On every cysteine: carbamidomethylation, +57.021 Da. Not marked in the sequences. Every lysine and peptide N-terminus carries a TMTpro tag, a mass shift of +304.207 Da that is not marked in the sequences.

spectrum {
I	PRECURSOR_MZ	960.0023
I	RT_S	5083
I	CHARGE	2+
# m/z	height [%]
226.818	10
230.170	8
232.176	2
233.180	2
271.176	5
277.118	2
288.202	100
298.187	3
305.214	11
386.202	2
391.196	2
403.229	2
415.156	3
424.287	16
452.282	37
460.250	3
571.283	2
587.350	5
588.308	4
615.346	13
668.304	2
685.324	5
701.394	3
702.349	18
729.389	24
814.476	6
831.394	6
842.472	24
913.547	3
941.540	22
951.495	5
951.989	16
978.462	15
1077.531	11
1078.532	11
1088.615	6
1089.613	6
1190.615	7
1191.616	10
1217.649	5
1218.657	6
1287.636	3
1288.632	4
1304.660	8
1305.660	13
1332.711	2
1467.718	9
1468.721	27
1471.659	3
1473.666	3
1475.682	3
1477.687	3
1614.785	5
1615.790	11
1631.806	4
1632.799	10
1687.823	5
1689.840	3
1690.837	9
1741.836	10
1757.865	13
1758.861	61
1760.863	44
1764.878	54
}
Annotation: 271.18 is y(2)-NH3, 277.12 is internal FE, 288.20 is y(2), 305.21 is intact tag, 386.20 is y(3)-NH3, 391.20 is internal YNL, 403.23 is y(3), 415.16 is internal NQGD, 424.29 is a(1), 452.28 is b(1), 460.25 is y(4), 571.28 is y(5)-NH3, 587.35 is a(2), 588.31 is y(5), 615.35 is b(2), 685.32 is y(6)-NH3, 701.39 is a(3), 702.35 is y(6), 729.39 is b(3), 814.48 is a(4), 831.39 is y(7), 842.47 is b(4), 913.55 is a(5), 941.54 is b(5), 951.50 is precursor-NH3 2+, 978.46 is y(8), 1077.53 is y(9), 1078.53 is y(9) M+1, 1088.62 is b(6), 1089.61 is b(6) M+1, 1190.62 is y(10), 1191.62 is y(10) M+1, 1217.65 is b(7), 1218.66 is b(7) M+1, 1287.64 is y(11)-NH3, 1288.63 is y(11)-NH3 M+1, 1304.66 is y(11), 1305.66 is y(11) M+1, 1467.72 is y(12), 1614.79 is b(11)-NH3, 1631.81 is b(11)
Candidate peptides:
* FYNLVFENQGDLR: almost certain, 99%
PTMs: only the fixed ones
Share of listed intensity explained: 59%
Source protein: Disulfide interchange protein (Bd0789, Q6MPQ8)
Organism: Bdellovibrio bacteriovorus
Measured neutral mass: 1917.990 Da
Order taken from the database: L12-R13

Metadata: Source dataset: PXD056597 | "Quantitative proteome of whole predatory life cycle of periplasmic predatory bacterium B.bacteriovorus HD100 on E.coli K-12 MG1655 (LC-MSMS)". This sample is of Bdellovibrio bacteriovorus HD100 origin. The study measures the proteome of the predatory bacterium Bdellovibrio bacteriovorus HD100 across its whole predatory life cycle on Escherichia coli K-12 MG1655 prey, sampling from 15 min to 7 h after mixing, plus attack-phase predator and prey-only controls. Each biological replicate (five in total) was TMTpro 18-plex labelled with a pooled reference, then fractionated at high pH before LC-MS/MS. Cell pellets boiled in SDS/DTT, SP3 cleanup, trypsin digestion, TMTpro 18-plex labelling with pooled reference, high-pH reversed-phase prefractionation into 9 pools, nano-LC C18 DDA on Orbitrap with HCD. Experimental condition: strain: HD100 and K-12 MG1655; material: cell pellet; genotype: wild type; medium: Ca/HEPES buffer. For digestion, trypsin was used. Analysis was carried out on Orbitrap Fusion Lumos.